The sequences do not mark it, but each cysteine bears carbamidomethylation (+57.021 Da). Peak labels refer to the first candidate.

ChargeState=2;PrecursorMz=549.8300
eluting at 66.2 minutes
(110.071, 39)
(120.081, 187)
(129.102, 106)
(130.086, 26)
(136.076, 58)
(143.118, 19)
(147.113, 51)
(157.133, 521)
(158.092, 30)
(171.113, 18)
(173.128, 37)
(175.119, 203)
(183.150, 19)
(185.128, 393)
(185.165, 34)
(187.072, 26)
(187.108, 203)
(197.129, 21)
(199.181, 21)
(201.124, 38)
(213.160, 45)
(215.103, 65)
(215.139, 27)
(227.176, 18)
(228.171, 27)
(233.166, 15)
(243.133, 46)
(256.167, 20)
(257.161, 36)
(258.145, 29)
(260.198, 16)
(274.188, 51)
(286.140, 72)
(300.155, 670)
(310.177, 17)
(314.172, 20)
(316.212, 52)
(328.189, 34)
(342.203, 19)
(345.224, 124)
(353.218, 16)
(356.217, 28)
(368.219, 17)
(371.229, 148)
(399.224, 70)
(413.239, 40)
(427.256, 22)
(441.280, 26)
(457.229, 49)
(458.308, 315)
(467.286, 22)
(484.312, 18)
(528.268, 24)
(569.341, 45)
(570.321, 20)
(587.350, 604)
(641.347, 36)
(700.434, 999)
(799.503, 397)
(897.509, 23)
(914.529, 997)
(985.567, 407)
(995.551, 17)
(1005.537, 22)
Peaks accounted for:
- 175.12: y1 +R
- 274.19: y2 +V
- 345.22: y3 +A
- 458.31: y4 +L
- 587.35: y5 +E
- 700.43: y6 +L
- 799.50: y7 +V
- 914.53: y8 +D
- 985.57: y9 +A
- 185.13: b2 +LA
- 300.16: b3 +D
- 399.22: b4 +V
- 641.35: b6 +LE
- 158.09: y1-NH3
- 257.16: y2-NH3
- 441.28: y4-NH3
- 569.34: y5-H2O
- 570.32: y5-NH3
- 897.51: y8-NH3
- 157.13: a2
- 371.23: a4
- 143.12: AV-CO internal
- 171.11: AV internal
- 185.17: VL-CO internal
- 187.07: AD internal
- 187.11: DV-CO internal
- 213.16: VL internal
- 215.10: DV internal
- 215.14: LE-CO internal
- 243.13: LE internal
- 286.14: ADV internal
- 314.17: ELA internal
- 328.19: DVL internal
- 342.20: VLE internal
- 356.22: LEL internal
- 413.24: ELAV internal
- 427.26: LELA internal
- 457.23: DVLE internal
Proposed peptide: LADVLELAVR [99%]
PTMs: none
Elemental formula: C49H87N13O15
Monoisotopic mass: 1097.6445 Da
Intensity explained: 88%
Bonds covered: 9 of 9
Measured neutral mass: 1097.645 Da

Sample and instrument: Digestion protease: trypsin. MS instrument: Orbitrap Exploris 480 | fragmentation: HCD.